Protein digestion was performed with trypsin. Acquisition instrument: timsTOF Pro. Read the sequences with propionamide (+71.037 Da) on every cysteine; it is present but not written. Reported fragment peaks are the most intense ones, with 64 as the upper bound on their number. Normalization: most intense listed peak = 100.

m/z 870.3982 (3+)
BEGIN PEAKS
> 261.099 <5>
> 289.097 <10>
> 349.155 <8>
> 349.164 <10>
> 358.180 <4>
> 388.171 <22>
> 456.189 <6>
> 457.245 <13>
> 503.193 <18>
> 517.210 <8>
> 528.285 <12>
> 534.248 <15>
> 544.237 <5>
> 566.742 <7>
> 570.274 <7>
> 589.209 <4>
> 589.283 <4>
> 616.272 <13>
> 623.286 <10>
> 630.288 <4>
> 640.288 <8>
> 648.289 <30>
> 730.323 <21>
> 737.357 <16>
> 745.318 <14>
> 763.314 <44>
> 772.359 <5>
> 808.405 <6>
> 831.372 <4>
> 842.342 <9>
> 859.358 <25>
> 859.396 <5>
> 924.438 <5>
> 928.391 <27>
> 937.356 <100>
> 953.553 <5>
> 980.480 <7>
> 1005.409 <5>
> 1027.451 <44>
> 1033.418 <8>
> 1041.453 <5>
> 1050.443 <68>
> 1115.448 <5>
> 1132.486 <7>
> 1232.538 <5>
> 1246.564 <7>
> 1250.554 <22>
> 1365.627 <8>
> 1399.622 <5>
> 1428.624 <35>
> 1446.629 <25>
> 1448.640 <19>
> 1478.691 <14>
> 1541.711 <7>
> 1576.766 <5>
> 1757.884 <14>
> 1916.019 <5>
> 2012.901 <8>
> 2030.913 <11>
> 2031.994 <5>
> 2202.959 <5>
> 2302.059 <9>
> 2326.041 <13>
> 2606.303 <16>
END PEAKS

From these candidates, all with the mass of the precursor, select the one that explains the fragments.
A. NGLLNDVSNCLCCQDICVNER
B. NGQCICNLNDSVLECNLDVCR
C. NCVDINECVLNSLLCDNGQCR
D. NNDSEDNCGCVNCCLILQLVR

C, peptide NCVDINECVLNSLLCDNGQCR. The counts of b and y ions that match are 0 for A, 1 for B, 17 for C and 0 for D.

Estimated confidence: 0.99
Matched peaks:
349.16	y2
534.25	y4
648.29	y5
763.31	y6
937.36	y7
1050.44	y8
1250.55	y10
1576.77	y13
289.10	b2
388.17	b3
503.19	b4
616.27	b5
730.32	b6
859.36	b7
1033.42	b8
1132.49	b9
1446.63	b12
517.21	y4-17
745.32	y6-18
1232.54	y10-18
842.34	b7-17
1115.45	b9-17
1428.62	b12-18
1541.71	b13-18
261.10	a2
831.37	a7
1005.41	a8